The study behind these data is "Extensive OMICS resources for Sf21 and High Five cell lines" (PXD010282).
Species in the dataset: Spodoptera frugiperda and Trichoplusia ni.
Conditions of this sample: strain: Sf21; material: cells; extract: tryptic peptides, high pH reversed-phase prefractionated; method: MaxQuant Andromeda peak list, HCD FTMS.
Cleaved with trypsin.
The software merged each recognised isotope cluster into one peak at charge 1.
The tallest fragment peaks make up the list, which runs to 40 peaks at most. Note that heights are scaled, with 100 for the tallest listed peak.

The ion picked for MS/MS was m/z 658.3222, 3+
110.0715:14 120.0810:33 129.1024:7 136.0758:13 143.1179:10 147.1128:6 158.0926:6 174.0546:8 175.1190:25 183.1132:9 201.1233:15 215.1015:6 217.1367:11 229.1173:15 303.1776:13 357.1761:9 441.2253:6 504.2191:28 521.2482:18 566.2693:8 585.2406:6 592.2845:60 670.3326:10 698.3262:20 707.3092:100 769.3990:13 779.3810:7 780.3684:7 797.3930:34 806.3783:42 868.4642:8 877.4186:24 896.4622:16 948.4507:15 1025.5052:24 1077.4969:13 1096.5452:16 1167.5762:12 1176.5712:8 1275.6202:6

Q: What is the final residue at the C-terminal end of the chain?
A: Residue: arginine (R).

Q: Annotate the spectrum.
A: {"y1": 175.1190, "y3": 303.1776, "y4": 521.2482, "y5": 592.2845, "y6": 707.3092, "y7": 806.3783, "y8": 877.4186, "y9": 948.4507, "y10": 1077.4969, "y11": 1176.5712, "y12": 1275.6202, "b2": 229.1173, "b3": 357.1761, "b6": 698.3262, "b7": 797.3930, "b8": 896.4622, "b9": 1025.5052, "b10": 1096.5452, "b11": 1167.5762, "y1-NH3": 158.0926, "y4-NH3": 504.2191, "b7-H2O": 779.3810, "b7-NH3": 780.3684, "a2": 201.1233, "a6": 670.3326, "a7": 769.3990, "a8": 868.4642, "VD internal": 215.1015, "FGHV internal": 441.2253, "imm(H)": 110.0715, "imm(F)": 120.0810}

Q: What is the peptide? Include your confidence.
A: LDQFGHVVEAAVDAW[+31.9898]GAR
Assignment confidence: 90%
Other candidates: -

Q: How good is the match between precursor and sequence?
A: By calculation the m/z is 658.3219, which means an error of +0.4 ppm.

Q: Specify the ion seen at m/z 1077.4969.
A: m/z 1077.4969 is due to y10, that is, the last 10 residues (EAAVDAWGAR), charge 1+.

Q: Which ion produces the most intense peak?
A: The ion y6 accounts for m/z 707.3092: the last 6 residues (DAWGAR), charge 1+.

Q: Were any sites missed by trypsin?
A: There are none.